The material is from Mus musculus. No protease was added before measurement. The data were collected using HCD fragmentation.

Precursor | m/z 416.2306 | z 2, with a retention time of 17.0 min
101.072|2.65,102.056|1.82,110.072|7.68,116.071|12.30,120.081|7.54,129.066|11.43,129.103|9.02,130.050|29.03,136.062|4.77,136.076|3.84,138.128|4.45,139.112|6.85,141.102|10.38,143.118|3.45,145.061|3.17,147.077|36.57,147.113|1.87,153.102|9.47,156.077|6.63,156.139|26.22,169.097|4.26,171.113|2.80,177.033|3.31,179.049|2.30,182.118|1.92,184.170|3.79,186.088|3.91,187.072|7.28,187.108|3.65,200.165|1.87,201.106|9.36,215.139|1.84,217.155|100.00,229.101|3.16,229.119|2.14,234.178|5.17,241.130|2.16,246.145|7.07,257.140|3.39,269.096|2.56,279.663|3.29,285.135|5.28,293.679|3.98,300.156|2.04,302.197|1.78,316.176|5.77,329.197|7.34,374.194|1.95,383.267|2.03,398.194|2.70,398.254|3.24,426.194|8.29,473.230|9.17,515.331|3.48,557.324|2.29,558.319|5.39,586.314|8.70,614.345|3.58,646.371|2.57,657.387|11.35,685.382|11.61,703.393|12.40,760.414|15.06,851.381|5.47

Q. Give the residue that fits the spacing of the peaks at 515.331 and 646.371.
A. The interval measures 131.040 and matches methionine (M), residue mass 131.040.

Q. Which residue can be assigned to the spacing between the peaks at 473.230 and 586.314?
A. The separation is 113.084, consistent with leucine or isoleucine (L/I) at residue mass 113.084.

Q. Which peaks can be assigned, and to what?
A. a(2) at 101.072, b(2) at 129.066, y(1)-NH3 at 130.050, y(1) at 147.077, b(3) at 186.088, y(2)-NH3 at 229.119, y(2) at 246.145, b(5) at 473.230, y(4) at 515.331, a(6) at 558.319, b(6) at 586.314, y(5) at 646.371, a(7) at 657.387, b(7) at 685.382, y(6) at 703.393, y(7) at 760.414

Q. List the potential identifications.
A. AGGMRIVQ
How sure: very strong, 99%